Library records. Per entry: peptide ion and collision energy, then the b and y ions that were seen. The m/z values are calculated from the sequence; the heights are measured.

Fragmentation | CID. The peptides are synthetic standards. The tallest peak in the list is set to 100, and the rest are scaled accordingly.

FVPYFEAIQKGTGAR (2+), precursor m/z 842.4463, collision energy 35
461.247 [4] "y5"; 589.342 [5] "y6"; 717.400 [4] "y7"; 719.378 [100] "y13²⁺"; 768.912 [2] "y14²⁺"; 830.484 [2] "y8"; 901.521 [4] "y9"; 967.492 [1] "b8"
1030.564 [3] "y10"; 1177.632 [3] "y11"; 1437.749 [3] "y13"; 1438.737 [2] "b13"

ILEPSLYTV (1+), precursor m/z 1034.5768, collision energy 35
356.218 [1] "b3"; 382.197 [1] "y3"; 453.271 [1] "b4"; 495.281 [1] "y4"; 540.303 [6] "b5"; 653.387 [28] "b6"; 679.366 [100] "y6"; 808.409 [17] "y7"
816.450 [77] "b7"; 917.498 [36] "b8"

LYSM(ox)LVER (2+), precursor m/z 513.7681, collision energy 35
175.119 [4] "y1"; 277.155 [24] "b2"; 304.162 [12] "y2"; 364.187 [5] "b3"; 375.694 [10] "y6²⁺"; 403.230 [11] "y3"; 457.226 [8] "y7²⁺"; 624.306 [4] "b5"
663.349 [7] "y5"; 723.375 [6] "b6"; 750.381 [100] "y6"; 852.417 [4] "b7"; 913.445 [5] "y7"

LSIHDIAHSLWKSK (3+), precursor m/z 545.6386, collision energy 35
201.123 [12] "b2"; 234.145 [9] "y2"; 362.240 [3] "y3"; 374.721 [6] "y6²⁺"; 443.251 [12] "y7²⁺"; 444.240 [58] "b8²⁺"; 451.266 [15] "b4"; 478.769 [97] "y8²⁺"
487.756 [27] "b9²⁺"; 535.311 [42] "y9²⁺"; 548.319 [12] "y4"; 566.293 [21] "b5"; 592.825 [45] "y10²⁺"; 637.338 [21] "b11²⁺"; 661.403 [85] "y5"; 679.377 [6] "b6"
701.385 [24] "b12²⁺"; 717.896 [100] "y12²⁺"; 744.902 [21] "b13²⁺"; 748.435 [45] "y6"; 750.414 [27] "b7"; 761.412 [70] "y13²⁺"; 885.494 [6] "y7"; 887.473 [6] "b8"
956.531 [3] "y8"; 1069.615 [6] "y9"

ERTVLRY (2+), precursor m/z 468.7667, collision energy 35
182.081 [7] "y1"; 286.151 [4] "b2"; 338.182 [4] "y2"; 378.230 [35] "b6²⁺"; 387.199 [100] "b3"; 404.245 [49] "y6²⁺"; 451.266 [17] "y3"; 486.267 [2] "b4"
550.335 [3] "y4"; 599.351 [6] "b5"; 651.382 [11] "y5"

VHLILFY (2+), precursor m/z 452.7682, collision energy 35
182.081 [48] "y1"; 237.135 [1] "b2"; 329.150 [25] "y2"; 350.219 [3] "b3"; 362.231 [7] "b6²⁺"; 442.234 [7] "y3"; 463.303 [7] "b4"; 555.318 [2] "y4"
576.387 [26] "b5"; 723.455 [100] "b6"

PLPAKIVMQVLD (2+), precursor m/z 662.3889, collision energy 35
211.144 [6] "b2"; 247.129 [3] "y2"; 346.197 [14] "y3"; 379.234 [5] "b4"; 473.276 [2] "y8²⁺"; 474.256 [10] "y4"; 489.794 [15] "b9²⁺"; 507.329 [5] "b5"
508.794 [3] "y9²⁺"; 539.328 [34] "b10²⁺"; 557.320 [52] "y10²⁺"; 595.870 [100] "b11²⁺"; 605.296 [23] "y5"; 613.862 [20] "y11²⁺"; 620.413 [15] "b6"; 704.365 [6] "y6"
719.481 [15] "b7"; 817.449 [3] "y7"; 850.522 [8] "b8"; 945.544 [3] "y8"; 978.581 [10] "b9"; 1077.649 [18] "b10"; 1113.634 [45] "y10"

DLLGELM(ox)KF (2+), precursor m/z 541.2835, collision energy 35
166.086 [13] "y1"; 229.118 [47] "b2"; 294.181 [21] "y2"; 342.202 [28] "b3"; 399.224 [7] "b4"; 427.228 [63] "y7²⁺"; 441.217 [14] "y3"; 458.744 [34] "b8²⁺"
483.770 [7] "y8²⁺"; 528.266 [21] "b5"; 554.301 [19] "y4"; 641.350 [11] "b6"; 683.343 [10] "y5"; 740.365 [100] "y6"; 788.386 [29] "b7"; 853.449 [52] "y7"
916.481 [49] "b8"

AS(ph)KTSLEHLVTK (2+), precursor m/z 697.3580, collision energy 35
248.160 [25] "y2"; 347.229 [15] "y3"; 367.138 [11] "b3"; 399.176 [1] "b7²⁺"; 420.253 [5] "y7²⁺"; 460.313 [14] "y4"; 463.769 [34] "y8²⁺"; 467.705 [36] "b8²⁺"
468.185 [9] "b4"; 514.293 [2] "y9²⁺"; 524.247 [2] "b9²⁺"; 555.217 [5] "b5"; 573.781 [5] "b10²⁺"; 578.340 [100] "y10²⁺"; 597.372 [75] "y5"; 624.305 [55] "b11²⁺"
661.839 [20] "y11²⁺"; 668.302 [28] "b6"; 726.414 [39] "y6"; 797.344 [6] "b7"; 839.499 [17] "y7"; 926.531 [37] "y8"; 934.403 [6] "b8"; 1027.578 [44] "y9"
1047.487 [7] "b9"; 1146.555 [16] "b10"; 1155.673 [2] "y10"; 1247.603 [4] "b11"; 1322.672 [1] "y11"

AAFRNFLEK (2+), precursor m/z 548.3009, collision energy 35
276.155 [15] "y2"; 354.185 [4] "b6²⁺"; 389.239 [8] "y3"; 403.730 [1] "y6²⁺"; 410.727 [2] "b7²⁺"; 446.251 [8] "b4"; 475.248 [2] "b8²⁺"; 477.264 [18] "y7²⁺"
512.782 [13] "y8²⁺"; 536.308 [5] "y4"; 560.294 [6] "b5"; 650.351 [8] "y5"; 707.362 [28] "b6"; 806.452 [4] "y6"; 820.446 [91] "b7"; 949.489 [100] "b8"
953.520 [5] "y7"

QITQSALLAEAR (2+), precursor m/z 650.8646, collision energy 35
242.150 [14] "b2"; 246.156 [29] "y2"; 375.199 [50] "y3"; 446.236 [100] "y4"; 471.256 [14] "b4"; 479.769 [7] "y9²⁺"; 530.293 [21] "y10²⁺"; 559.320 [86] "y5"
672.404 [71] "y6"; 742.409 [7] "b7"; 743.441 [50] "y7"; 830.473 [71] "y8"; 855.493 [14] "b8"; 926.531 [14] "b9"; 958.532 [21] "y9"; 1059.579 [86] "y10"